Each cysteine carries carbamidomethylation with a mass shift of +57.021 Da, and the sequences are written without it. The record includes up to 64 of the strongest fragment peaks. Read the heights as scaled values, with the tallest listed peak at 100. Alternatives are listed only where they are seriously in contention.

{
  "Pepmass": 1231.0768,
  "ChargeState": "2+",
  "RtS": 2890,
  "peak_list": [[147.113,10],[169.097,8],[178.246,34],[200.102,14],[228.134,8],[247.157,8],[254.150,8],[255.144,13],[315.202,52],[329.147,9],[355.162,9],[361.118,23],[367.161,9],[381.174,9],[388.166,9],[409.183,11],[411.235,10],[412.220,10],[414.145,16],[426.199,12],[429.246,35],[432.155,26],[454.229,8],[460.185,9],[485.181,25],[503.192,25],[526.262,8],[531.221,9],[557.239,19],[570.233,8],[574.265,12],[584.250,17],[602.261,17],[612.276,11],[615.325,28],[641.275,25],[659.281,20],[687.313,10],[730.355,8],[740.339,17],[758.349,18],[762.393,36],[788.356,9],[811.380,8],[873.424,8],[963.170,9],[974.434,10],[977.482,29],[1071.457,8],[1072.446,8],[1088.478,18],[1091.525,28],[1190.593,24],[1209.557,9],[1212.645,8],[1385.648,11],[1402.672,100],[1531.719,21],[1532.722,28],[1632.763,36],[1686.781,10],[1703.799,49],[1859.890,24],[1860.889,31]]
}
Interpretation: unidentified
Observed mass: 2460.139 Da

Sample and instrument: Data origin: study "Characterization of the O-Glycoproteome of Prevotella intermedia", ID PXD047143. The sample was prepared from Prevotella intermedia ATCC 25611 = DSM 20706. Recorded for this sample: strain: ATCC 25611. The proteins were cleaved with trypsin. Spectra were acquired on Orbitrap Fusion Lumos.